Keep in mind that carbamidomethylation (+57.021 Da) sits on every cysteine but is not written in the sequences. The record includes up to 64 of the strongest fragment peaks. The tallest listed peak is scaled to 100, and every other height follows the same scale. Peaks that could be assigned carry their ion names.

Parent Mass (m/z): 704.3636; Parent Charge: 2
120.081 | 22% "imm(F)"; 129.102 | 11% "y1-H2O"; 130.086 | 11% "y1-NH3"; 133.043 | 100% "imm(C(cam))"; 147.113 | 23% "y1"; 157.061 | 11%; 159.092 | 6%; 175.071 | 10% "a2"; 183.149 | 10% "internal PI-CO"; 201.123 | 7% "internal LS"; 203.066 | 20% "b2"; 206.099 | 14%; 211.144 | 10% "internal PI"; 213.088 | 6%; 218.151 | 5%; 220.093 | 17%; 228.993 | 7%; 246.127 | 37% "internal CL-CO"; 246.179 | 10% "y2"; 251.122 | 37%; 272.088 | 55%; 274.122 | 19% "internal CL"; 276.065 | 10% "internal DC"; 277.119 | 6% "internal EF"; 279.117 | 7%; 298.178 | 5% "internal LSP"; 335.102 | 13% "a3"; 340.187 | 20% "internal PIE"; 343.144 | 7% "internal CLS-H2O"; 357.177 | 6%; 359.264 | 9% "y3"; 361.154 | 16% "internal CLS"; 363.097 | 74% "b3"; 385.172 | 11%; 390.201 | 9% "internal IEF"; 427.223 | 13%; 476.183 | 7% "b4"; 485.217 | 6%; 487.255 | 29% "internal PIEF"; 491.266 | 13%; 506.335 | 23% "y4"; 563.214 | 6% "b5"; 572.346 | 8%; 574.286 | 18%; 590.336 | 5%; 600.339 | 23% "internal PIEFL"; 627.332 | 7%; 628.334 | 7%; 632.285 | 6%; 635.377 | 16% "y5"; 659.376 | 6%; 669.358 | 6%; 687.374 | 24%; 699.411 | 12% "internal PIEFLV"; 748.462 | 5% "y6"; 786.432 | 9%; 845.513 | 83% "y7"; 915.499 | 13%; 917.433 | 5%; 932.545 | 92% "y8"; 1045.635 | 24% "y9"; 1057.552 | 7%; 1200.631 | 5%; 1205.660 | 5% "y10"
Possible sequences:
1. SDCLSPIEFLVK, confident
PTMs: only the fixed ones | Formula: C63H102N14O20S | Order taken from the database: S1-D2

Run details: Recorded for this sample: organism: Metallosphaera javensis; material: whole cells; treatment: none (host monoculture). Proteins were digested with trypsin. Run on Orbitrap Exploris 480, fragmented with HCD.